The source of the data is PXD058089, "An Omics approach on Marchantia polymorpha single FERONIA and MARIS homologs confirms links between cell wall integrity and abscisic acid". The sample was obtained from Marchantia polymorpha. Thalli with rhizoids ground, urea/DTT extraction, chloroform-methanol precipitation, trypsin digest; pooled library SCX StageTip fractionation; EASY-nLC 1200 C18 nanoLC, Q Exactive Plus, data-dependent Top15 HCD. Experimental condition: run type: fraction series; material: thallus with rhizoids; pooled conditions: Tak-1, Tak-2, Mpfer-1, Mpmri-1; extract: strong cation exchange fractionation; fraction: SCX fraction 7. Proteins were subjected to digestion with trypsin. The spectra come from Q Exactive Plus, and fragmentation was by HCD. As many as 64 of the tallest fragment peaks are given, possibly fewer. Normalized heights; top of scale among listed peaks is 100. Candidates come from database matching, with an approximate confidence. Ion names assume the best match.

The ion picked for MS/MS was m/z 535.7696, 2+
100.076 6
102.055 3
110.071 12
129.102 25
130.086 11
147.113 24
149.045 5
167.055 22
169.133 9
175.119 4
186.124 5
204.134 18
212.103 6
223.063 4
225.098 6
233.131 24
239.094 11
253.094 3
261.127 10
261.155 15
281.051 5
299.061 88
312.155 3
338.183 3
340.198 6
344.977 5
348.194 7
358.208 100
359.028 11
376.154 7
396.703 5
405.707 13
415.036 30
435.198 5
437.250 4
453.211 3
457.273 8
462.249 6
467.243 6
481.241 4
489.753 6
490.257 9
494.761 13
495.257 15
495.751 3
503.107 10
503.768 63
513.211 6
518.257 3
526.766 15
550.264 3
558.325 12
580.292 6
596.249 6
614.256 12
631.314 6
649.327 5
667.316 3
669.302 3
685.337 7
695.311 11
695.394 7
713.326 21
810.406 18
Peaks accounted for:
358.208: y4
503.768: precursor-CH4SO++
129.102: y1-H2O
233.131: a2
147.113: y1
713.326: b6
810.406: y8
204.134: y2
526.766: precursor-H2O++
261.155: y3
405.707: y8++
614.256: b5
558.325: y6
110.071: Imm-H
695.311: b6-H2O
130.086: y1-NH3
261.127: b2
457.273: y5
348.194: y7++
376.154: b3
596.249: b5-H2O
513.211: b4
462.249: y9++
212.103: internal-PGG
340.198: y4-H2O
225.098: internal-DH-CO
649.327: b6-CH4SO
186.124: y2-H2O
396.703: y8-H2O++
312.155: b3-CH4SO
253.094: internal-DH
550.264: b5-CH4SO
338.183: internal-HTV
453.211: internal-DHTV
Best match: M(ox)LDHTVPGGK - confident
Modified residues: oxidation on M1
Chemical formula: C45H75N13O15S
Monoisotopic mass: 1069.5226 Da
Precursor error: +1.9 ppm
Cleavages seen: 9 of 9
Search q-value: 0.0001
Stretches of unproven order: none